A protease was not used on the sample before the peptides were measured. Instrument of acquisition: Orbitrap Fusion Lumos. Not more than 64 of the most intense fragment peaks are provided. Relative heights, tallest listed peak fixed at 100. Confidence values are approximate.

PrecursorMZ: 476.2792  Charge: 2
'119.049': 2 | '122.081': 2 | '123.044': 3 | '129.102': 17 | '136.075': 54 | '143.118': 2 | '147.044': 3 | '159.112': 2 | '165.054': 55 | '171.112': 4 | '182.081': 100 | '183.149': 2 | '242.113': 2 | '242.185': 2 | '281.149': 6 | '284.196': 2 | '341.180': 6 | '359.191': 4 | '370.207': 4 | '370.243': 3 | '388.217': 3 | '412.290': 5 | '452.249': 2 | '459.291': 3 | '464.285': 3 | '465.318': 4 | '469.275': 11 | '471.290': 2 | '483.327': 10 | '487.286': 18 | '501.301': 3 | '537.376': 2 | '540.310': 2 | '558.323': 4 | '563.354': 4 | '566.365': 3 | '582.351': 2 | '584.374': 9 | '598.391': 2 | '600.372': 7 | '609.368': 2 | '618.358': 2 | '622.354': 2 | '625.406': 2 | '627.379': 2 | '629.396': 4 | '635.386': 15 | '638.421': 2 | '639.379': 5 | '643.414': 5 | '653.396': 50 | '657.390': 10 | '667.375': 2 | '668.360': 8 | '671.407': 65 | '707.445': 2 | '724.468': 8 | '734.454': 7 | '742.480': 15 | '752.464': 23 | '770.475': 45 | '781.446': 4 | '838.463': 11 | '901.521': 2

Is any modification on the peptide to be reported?
None.

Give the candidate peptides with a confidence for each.
LGIKATSVY
How sure: very strong
Could also be: -

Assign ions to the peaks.
182.081: y1 | 671.407: b7 | 136.075: immonium Y | 653.396: b7-H2O | 770.475: b8 | 752.464: b8-H2O | 742.480: a8 | 838.463: y8 | 483.327: b5 | 584.374: b6 | 668.360: y6 | 281.149: y2 | 643.414: a7 | 412.290: b4 | 781.446: y7 | 171.112: b2 | 465.318: b5-H2O | 359.191: int. ATSV | 388.217: int. KATS | 566.365: b6-H2O | 370.243: int. GIKA | 143.118: a2 | 284.196: b3 | 242.185: int. IK

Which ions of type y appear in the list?
y1, y2, y6, y7 and y8.

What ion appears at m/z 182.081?
The m/z 182.081 peak is y1, meaning the last residue (Y), charge 1+.

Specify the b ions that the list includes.
b2, b3, b4, b5, b6, b7 and b8.